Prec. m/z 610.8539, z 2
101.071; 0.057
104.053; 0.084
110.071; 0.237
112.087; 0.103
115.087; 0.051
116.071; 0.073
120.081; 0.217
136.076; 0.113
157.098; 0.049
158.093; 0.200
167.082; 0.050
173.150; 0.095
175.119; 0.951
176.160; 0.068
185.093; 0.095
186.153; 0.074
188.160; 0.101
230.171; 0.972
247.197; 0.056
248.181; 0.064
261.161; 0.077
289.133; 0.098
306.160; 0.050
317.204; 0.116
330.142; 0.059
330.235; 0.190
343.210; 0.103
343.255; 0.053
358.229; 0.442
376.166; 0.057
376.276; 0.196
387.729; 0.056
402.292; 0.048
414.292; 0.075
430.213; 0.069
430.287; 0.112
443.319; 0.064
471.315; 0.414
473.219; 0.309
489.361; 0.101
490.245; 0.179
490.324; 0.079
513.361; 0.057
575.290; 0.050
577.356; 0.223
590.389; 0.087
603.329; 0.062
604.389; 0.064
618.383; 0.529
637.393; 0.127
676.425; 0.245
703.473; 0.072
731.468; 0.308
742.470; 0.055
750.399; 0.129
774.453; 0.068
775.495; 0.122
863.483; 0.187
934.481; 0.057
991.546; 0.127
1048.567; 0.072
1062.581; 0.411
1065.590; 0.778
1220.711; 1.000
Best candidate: [TMT6plex]-QLFLPSMR
ID confidence: 0.99
Mods: a TMT 6/10/11-plex tag on the N-terminus
Calculated monoisotopic mass: 1219.6950 Da
Precursor mass error: -1.4 ppm
Bonds covered: 6 of 7
Source protein: Guanine nucleotide exchange factor MSS4 (RABIF, P47224)
Residues: 42-49
Peak annotations: {"1220.711": "prec", "230.171": "whole tag", "175.119": "y1", "618.383": "b3", "358.229": "b1", "471.315": "b2", "473.219": "y4-NH3", "731.468": "b4", "120.081": "immonium F", "158.093": "y1-NH3", "330.235": "a1", "863.483": "y7", "490.245": "y4", "750.399": "y6", "112.087": "immonium R-NH3", "289.133": "y2-NH3", "590.389": "a3", "104.053": "immonium M", "703.473": "a4", "443.319": "a2", "603.329": "y5", "101.071": "immonium Q", "376.166": "y3-NH3", "306.160": "y2"}

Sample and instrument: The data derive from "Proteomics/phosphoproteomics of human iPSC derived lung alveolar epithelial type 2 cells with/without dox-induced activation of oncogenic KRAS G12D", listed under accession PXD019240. The sample was prepared from Homo sapiens. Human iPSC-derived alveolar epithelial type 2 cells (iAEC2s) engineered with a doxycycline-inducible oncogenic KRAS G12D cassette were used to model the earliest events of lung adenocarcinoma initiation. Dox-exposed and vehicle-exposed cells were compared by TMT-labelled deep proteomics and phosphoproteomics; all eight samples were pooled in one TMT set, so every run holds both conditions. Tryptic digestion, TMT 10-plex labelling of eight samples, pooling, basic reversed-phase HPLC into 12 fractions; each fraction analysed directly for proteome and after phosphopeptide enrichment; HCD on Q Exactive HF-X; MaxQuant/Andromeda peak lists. Sample details: strain: iPSC line with NKX2-1 GFP and SFTPC tdTomato reporters; material: iPSC-derived alveolar epithelial type 2 cells; genotype: doxycycline-inducible KRAS G12D in AAVS1; extract: whole proteome; tmt mix: doxycycline vs vehicle. Protein digestion was performed with trypsin. Spectra from Q Exactive HF-X. The peak lists were processed by MaxQuant, which moves fragments of known charge to their 1+ m/z.